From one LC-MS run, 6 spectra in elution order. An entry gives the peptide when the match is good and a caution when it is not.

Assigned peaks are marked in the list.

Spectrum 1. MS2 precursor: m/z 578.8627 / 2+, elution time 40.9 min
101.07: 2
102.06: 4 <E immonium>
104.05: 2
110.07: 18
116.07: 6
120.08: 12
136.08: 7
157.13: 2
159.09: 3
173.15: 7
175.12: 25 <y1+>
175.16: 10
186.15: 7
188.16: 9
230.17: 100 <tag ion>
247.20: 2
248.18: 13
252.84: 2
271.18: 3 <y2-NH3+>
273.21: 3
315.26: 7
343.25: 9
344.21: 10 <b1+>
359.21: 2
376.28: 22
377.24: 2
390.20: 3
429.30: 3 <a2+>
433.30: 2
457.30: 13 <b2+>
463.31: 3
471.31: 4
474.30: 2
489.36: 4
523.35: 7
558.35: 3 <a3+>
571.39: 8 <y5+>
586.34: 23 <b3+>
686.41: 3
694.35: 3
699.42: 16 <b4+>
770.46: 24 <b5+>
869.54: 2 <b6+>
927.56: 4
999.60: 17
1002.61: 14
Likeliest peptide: [+229.1629]-NIELAVIR (near certain, 99%)
Modified residues: a TMT 6/10/11-plex tag on the N-terminus
Precursor neutral mass: 1155.711 Da
Order not fixed by the main ion series: none

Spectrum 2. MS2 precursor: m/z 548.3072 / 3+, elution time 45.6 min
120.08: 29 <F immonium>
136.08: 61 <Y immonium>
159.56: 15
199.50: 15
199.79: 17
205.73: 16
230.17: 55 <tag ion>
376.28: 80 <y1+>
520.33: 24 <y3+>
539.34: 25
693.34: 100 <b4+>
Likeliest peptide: [+229.1629]-YDGQIAVFGSK[+229.1629] (very likely, 90%)
Modified residues: a TMT 6/10/11-plex tag on the N-terminus and a TMT 6/10/11-plex tag on K11
Precursor neutral mass: 1641.900 Da
Order not fixed by the main ion series: Y1-Q4, I5-F8, G9-S10

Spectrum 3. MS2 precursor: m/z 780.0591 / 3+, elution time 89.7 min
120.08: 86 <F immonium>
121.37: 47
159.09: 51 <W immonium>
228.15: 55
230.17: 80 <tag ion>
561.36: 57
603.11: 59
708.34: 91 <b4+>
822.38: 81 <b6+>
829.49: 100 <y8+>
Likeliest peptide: [+229.1629]-DTFDGGVSPMSWGGSVQILR (toss-up, 60%)
Precursor neutral mass: 2337.155 Da

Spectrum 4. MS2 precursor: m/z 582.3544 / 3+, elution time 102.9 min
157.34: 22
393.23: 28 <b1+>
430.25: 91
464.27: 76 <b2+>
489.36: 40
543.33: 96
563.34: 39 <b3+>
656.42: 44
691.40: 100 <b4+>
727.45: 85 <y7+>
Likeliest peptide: [+229.1629]-YAVQLLTPASLLAR (very likely, 90%)
Modified residues: a TMT 6/10/11-plex tag on the N-terminus
Precursor neutral mass: 1744.041 Da
Order not fixed by the main ion series: L5-T7, P8-R14

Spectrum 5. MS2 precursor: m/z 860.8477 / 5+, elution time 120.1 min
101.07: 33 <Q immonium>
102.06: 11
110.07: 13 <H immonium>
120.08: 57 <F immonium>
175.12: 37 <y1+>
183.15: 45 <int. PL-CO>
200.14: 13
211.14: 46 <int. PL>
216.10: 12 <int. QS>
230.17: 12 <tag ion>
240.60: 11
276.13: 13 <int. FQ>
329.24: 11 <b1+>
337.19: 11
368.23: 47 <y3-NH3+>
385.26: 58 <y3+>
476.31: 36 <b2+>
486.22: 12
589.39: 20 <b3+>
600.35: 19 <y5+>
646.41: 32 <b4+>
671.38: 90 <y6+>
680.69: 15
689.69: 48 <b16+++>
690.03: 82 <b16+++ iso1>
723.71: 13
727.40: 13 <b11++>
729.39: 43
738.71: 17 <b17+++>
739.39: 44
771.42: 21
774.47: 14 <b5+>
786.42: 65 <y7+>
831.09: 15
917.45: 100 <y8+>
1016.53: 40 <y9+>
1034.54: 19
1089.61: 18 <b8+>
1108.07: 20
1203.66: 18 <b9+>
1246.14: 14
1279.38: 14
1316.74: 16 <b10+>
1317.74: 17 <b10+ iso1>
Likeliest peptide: [+229.1629]-VFLGQSIDNLHSHFQNFFQVITPLGSQVMDATNPIR (near certain, 99%)
Modified residues: a TMT 6/10/11-plex tag on the N-terminus
Precursor neutral mass: 4299.202 Da
Order not fixed by the main ion series: S6-D8, S12-N16, F18-Q27, T32-N33, P34-I35

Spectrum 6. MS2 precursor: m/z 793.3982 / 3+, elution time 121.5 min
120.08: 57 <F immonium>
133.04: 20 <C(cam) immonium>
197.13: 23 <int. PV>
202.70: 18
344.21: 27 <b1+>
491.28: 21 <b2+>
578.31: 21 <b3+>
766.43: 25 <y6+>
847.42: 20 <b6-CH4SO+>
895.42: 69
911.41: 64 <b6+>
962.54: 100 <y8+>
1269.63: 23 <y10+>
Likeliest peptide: [+229.1629]-NFSM[+15.9949]ADVVC[+57.0215]FPVIAYFPR (very likely, 90%)
Modified residues: a TMT 6/10/11-plex tag on the N-terminus, oxidation on M4 and carbamidomethylation on C9
Precursor neutral mass: 2377.173 Da
Order not fixed by the main ion series: M4-D6, C9-F10, P11-V12, I13-R18

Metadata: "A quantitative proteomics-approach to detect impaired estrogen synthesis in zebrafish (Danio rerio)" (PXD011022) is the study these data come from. Species: Danio rerio. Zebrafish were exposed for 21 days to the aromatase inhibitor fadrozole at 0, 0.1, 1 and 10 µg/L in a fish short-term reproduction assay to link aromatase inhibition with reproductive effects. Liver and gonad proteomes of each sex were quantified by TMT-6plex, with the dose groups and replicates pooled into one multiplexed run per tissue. Conditions of this sample: material: testis; time: 21 days exposure. Digestion protease: trypsin. MS/MS acquired on Q Exactive.